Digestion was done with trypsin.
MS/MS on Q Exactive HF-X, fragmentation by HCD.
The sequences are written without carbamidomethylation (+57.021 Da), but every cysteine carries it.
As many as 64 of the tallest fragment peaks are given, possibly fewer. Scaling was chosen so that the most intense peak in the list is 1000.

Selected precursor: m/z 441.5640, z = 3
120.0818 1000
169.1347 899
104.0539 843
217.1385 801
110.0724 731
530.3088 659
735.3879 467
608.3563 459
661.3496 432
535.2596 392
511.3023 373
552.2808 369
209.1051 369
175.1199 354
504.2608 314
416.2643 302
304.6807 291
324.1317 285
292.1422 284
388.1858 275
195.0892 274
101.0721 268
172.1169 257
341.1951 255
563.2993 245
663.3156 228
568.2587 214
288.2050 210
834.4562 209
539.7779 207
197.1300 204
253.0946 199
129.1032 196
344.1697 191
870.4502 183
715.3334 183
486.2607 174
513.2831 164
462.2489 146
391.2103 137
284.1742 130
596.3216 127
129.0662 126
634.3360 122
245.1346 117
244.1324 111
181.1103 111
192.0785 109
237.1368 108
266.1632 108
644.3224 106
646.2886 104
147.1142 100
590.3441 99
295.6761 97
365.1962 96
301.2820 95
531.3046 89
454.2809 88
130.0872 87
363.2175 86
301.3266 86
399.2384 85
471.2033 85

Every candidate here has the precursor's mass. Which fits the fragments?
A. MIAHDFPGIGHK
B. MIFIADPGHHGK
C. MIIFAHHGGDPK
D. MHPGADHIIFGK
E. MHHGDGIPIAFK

(A)
Matches (b and y ions) = 14 for A, 5 for B, 4 for C, 2 for D and 2 for E.

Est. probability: 99%
Peak labels:
104.0539 imm(M)
110.0724 imm(H)
120.0818 imm(F)
129.1032 y1-H2O
130.0872 y1-NH3
147.1142 y1
217.1385 a2
245.1346 b2
266.1632 y2-H2O
284.1742 y2
304.6807 y6²⁺
324.1317 internal-AHD
341.1951 y3
365.1962 internal-GIGH
454.2809 y4
462.2489 internal-PGIGH
471.2033 internal-AHDF
504.2608 y9²⁺
511.3023 y5
539.7779 y10²⁺
568.2587 b5
596.3216 y11²⁺
608.3563 y6
715.3334 b6
870.4502 y8
Looks chimeric with: KDSGFQMNQLR, 3+, precursor 441.89. Ions: y1 175.1199, b2 244.1324, y2 288.2050, b4 388.1858, y3 416.2643, y4 530.3088, y5 661.3496, b6 663.3156